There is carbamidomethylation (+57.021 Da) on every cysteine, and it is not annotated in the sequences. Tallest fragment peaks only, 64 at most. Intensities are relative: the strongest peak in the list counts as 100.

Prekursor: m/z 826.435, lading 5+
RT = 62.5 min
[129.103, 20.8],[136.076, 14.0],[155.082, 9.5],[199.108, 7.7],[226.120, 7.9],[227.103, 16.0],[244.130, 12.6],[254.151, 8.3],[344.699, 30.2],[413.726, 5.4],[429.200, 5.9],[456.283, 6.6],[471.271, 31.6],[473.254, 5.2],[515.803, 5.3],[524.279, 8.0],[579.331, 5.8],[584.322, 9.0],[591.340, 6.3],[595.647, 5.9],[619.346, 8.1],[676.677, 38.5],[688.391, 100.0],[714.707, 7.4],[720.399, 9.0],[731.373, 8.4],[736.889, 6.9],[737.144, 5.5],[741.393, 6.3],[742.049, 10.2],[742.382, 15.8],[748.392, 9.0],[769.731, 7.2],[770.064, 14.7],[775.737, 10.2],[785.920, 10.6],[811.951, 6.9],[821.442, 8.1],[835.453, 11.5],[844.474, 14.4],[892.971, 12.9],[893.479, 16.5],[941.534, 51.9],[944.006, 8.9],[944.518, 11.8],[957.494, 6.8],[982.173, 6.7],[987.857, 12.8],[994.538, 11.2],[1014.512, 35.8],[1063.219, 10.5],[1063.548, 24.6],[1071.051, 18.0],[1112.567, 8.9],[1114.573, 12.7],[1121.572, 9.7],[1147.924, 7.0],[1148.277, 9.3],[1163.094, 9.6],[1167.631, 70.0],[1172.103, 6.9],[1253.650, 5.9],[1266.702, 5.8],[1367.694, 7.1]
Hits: {"TDRETKLTLVFEHVDQDLTTYLDKVPEPGVPTETIK": "very high"}
Chemical formula: C184H295N45O62 | Intensity explained: 80% | Backbone bonds with an ion: 19 of 35 | Protein: Cyclin-dependent kinase 6 (CDK6, Q00534) | Residues: 88-123
Ion assignments:
y1-H2O	129.103
immonium Y	136.076
int. PG	155.082
int. PT	199.108
int. PE	227.103
int. DK	244.130
int. PGV	254.151
y6++	344.699
b7-H2O++	413.726
int. PTET	429.200
int. LDKV	456.283
y9++	471.271
b8++	473.254
b13+++	524.279
b10++	579.331
y11++	584.322
y5	591.340
b15+++	595.647
b17+++	676.677
y6	688.391
b6	731.373
b13++	785.920
y15++	811.951
b14++	835.453
y8	844.474
b15++	892.971
y16++	893.479
y9	941.534
y17++	944.006
b25+++	987.857
y18++	994.538
b17++	1014.512
b27+++	1063.219
b27+++ isotope	1063.548
b18++	1071.051
b19-H2O++	1112.567
b29+++	1114.573
b19++	1121.572
b20-H2O++	1163.094
y11	1167.631
b20++	1172.103
y12	1266.702
b23++	1367.694

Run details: Derived from Homo sapiens. Protease: trypsin. Which fragmentation method? HCD.